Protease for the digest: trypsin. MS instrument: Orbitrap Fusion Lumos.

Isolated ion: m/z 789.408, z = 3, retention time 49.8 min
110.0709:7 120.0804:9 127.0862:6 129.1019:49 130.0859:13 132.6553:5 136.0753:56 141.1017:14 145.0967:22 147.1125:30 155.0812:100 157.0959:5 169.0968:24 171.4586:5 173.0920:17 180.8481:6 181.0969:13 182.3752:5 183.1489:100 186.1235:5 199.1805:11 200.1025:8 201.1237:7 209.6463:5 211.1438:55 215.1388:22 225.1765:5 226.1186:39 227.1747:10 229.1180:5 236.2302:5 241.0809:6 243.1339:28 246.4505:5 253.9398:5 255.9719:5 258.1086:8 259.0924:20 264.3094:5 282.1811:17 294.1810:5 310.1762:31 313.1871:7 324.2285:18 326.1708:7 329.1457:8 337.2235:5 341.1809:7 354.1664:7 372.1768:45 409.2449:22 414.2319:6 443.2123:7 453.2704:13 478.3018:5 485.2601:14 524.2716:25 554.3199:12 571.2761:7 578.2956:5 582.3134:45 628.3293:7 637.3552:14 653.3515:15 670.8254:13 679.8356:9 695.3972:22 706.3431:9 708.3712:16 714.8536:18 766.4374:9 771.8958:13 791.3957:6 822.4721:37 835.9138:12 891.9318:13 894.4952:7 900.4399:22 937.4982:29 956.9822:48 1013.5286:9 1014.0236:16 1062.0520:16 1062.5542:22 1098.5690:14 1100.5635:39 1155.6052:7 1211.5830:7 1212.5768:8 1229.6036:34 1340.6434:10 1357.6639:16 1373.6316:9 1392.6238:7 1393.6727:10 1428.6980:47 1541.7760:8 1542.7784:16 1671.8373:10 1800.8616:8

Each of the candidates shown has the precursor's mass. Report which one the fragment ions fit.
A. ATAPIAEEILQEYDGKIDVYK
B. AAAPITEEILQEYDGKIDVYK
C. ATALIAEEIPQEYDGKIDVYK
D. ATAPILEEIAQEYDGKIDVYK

(D)

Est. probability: 99%
Peak assignments: 155.0812 -> b2-H2O | 183.1489 -> internal-PI-CO | 136.0753 -> Imm-Y | 211.1438 -> internal-PI | 129.1019 -> y1-H2O | 956.9822 -> y16²⁺ | 1428.6980 -> y12 | 372.1768 -> internal-LEE | 582.3134 -> internal-PILEE | 1100.5635 -> y9 | 226.1186 -> b3-H2O | 822.4721 -> y7 | 1229.6036 -> y10 | 310.1762 -> y2 | 147.1125 -> y1 | 937.4982 -> y8 | 243.1339 -> internal-LE | 524.2716 -> y4 | 169.0968 -> internal-AP | 1062.5542 -> y18²⁺ M+1 | 900.4399 -> y15²⁺ | 145.0967 -> a2 | 215.1388 -> internal-LE-CO | 409.2449 -> y3 | 695.3972 -> internal-PILEEI | 259.0924 -> internal-EE | 714.8536 -> y12²⁺ | 324.2285 -> internal-PIL | 173.0920 -> b2 | 282.1811 -> internal-API | 1357.6639 -> y11 | 1014.0236 -> y17²⁺ M+1 | 1062.0520 -> y18²⁺ | 708.3712 -> y18³⁺ | 141.1017 -> internal-AP-CO | 637.3552 -> y5 | 485.2601 -> internal-ILEE | 453.2704 -> internal-PILE | 670.8254 -> y11-NH3²⁺ | 130.0859 -> y1-NH3 | 891.9318 -> y15-NH3²⁺ | 835.9138 -> y14²⁺ | 199.1805 -> internal-IL-CO | 1340.6434 -> y11-NH3 | 227.1747 -> internal-IL | 1013.5286 -> y17²⁺ | 706.3431 -> y12-NH3²⁺ | 1541.7760 -> y13 | 258.1086 -> internal-QE | 200.1025 -> internal-AQ | 329.1457 -> internal-AQE | 1212.5768 -> y10-NH3 | 313.1871 -> a4 | 443.2123 -> internal-EEIA | 201.1237 -> internal-ID-CO | 1211.5830 -> y10-H2O | 341.1809 -> b4 | 354.1664 -> internal-LEE-H2O | 241.0809 -> internal-EE-H2O | 414.2319 -> internal-DGKI | 229.1180 -> internal-ID | 186.1235 -> internal-GK